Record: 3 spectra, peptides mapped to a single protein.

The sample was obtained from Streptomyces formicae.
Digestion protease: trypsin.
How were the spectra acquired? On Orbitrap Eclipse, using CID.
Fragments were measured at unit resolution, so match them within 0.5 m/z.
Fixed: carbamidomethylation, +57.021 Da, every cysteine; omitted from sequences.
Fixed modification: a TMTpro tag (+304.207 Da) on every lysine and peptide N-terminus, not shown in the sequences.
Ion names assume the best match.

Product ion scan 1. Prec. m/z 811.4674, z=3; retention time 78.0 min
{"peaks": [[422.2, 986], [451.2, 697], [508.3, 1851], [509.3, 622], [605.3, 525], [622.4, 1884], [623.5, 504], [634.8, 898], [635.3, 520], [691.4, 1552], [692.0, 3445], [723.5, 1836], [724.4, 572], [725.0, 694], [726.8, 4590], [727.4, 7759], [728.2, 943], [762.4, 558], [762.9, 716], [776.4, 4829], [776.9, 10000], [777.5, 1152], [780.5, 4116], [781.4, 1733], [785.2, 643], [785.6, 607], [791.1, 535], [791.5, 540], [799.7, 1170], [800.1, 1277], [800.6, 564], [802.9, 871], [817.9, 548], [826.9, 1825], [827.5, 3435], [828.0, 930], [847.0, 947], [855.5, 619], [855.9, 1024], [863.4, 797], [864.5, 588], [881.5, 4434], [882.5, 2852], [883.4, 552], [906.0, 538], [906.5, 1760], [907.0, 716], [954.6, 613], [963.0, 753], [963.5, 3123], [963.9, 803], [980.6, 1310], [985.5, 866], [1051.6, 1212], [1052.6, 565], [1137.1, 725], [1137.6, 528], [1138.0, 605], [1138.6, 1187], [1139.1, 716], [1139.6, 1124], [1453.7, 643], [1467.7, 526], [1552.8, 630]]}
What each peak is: b5++ at 422.2 | y1 at 451.2 | y2 at 508.3 | y2 isotope at 509.3 | y3-NH3 at 605.3 | y3 at 622.4 | y3 isotope at 623.5 | b9++ at 634.8 | b10++ at 691.4 | y4 at 723.5 | b11++ at 726.8 | y5-H2O at 762.4 | b12++ at 776.9 | y5 at 780.5 | y5 isotope at 781.4 | b13++ at 827.5 | b14-NH3++ or b14-H2O++ at 847.0 | b14++ at 855.9 | y6-H2O at 863.4 | y6 at 881.5 | y6 isotope at 882.5 | b15++ at 906.5 | b16++ at 963.5 | y7 at 980.6 | b7 at 985.5 | y8 at 1051.6 | y8 isotope at 1052.6
Likeliest peptide: LRGPDAAPWLAVTGTNGK 0.99

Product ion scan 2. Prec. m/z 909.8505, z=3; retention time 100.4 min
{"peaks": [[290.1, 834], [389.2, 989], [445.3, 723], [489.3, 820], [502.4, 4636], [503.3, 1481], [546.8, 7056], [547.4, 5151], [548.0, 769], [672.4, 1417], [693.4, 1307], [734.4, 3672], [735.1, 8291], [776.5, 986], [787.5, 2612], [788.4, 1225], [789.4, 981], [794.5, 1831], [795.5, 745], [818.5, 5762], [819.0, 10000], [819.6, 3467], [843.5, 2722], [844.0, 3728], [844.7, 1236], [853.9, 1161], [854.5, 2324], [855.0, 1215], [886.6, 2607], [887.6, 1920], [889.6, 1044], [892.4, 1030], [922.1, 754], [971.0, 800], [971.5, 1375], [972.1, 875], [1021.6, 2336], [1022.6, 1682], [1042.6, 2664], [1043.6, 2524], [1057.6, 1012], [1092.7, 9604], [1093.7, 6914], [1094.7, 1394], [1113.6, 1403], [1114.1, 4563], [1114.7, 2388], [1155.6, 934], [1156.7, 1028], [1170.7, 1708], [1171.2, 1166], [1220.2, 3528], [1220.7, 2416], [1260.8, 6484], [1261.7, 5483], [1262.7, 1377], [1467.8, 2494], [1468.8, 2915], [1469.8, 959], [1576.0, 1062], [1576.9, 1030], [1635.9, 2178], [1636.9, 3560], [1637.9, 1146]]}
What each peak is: y2 at 290.1 | y3 at 389.2 | b6-H2O++ at 445.3 | b2 at 489.3 | y4 at 502.4 | y4 isotope at 503.3 | y6 at 672.4 | b4 at 693.4 | y14++ at 734.4 | b5-H2O at 776.5 | y7 at 787.5 | y7 isotope at 788.4 | b5 at 794.5 | b5 isotope at 795.5 | y16++ at 818.5 | b14++ at 843.5 | y17++ at 854.5 | y8 at 886.6 | b6-H2O at 889.6 | b17++ at 971.5 | b7 at 1021.6 | b7 isotope at 1022.6 | y10 at 1042.6 | b19++ at 1057.6 | b8 at 1092.7 | b8 isotope at 1093.7 | b20++ at 1114.1 | y11 at 1155.6 | b10 at 1260.8 | b10 isotope at 1261.7 | y14 at 1467.8 | y16 at 1635.9
Likeliest peptide: AIGFTLNAPAPSQLGVVDGILVDR 0.99

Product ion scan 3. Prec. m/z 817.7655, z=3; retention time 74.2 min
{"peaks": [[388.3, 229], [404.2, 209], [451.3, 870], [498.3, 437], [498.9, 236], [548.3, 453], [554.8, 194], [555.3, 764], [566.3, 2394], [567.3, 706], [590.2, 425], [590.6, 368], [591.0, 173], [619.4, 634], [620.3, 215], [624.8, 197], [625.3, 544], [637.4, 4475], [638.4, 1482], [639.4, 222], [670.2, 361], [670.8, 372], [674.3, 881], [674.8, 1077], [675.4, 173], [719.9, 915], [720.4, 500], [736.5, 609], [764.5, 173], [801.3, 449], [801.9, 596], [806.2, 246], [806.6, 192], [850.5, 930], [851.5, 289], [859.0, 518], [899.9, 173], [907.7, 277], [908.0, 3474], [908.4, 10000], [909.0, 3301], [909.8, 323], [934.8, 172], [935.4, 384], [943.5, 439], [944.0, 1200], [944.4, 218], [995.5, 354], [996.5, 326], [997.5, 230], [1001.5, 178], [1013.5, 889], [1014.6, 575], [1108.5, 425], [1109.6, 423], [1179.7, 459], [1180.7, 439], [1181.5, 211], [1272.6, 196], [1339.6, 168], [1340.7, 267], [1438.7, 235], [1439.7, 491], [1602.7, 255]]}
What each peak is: b1 at 404.2 | y1 at 451.3 | y2-H2O at 548.3 | y2 at 566.3 | b8++ at 590.2 | y3-H2O at 619.4 | y3 at 637.4 | y3 isotope at 638.4 | b9++ at 670.2 | b10++ or y10-H2O++ at 719.9 | y4 at 736.5 | b11++ at 801.3 | y5 at 850.5 | y5 isotope at 851.5 | b13++ at 908.4 | b14++ at 944.0 | y6 at 1013.5 | y6 isotope at 1014.6 | b7 at 1108.5 | b8 at 1179.7 | y8 at 1272.6 | b9 at 1339.6 | b10 at 1438.7 | y10-NH3 at 1439.7
Likeliest peptide: VYEGNQIACVYNVADK 0.99

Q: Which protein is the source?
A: UDP-N-acetylmuramoylalanine--D-glutamate ligase (murD, A0A291Q6L4).

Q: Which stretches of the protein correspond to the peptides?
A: LRGPDAAPWLAVTGTNGK (113-130), VYEGNQIACVYNVADK (217-232), AIGFTLNAPAPSQLGVVDGILVDR (249-272).

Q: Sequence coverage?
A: Coverage by residue: 58 of 478 (12%).